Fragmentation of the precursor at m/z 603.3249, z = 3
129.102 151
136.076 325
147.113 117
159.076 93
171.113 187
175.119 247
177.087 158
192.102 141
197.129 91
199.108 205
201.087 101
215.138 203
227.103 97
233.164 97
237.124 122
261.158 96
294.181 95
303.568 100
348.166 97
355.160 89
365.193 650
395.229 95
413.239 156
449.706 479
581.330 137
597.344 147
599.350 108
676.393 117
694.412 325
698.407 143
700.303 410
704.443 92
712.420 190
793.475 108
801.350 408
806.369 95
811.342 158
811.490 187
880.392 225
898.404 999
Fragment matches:
y7	898.404
y2	365.193
y7^2	449.706
y5	700.303
y6	801.350
imm Y	136.076
b7-H2O	694.412
y1	175.119
y7-H2O	880.392
int(PT)	199.108
int(TI)	215.138
b7	712.420
int(PT-CO)	171.113
b8	811.490
int(PTIT)	413.239
b8-H2O	793.475
y2-NH3	348.166
b3-H2O	294.181
int(TG)	159.076
int(VP)	197.129
Putative peptide: LPTITSVVVPTGYDW[Trp->Kynurenin]R
Match probability: 0.40
Precursor neutral mass: 1806.953 Da

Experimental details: The biological source of the sample is Bos taurus. Recorded for this sample: strain: German Holstein; material: kidney cortex and medulla; medium: total mixed ration, 15% crude protein. Proteolytic enzyme: trypsin. What were the spectra measured on? Q Exactive HF.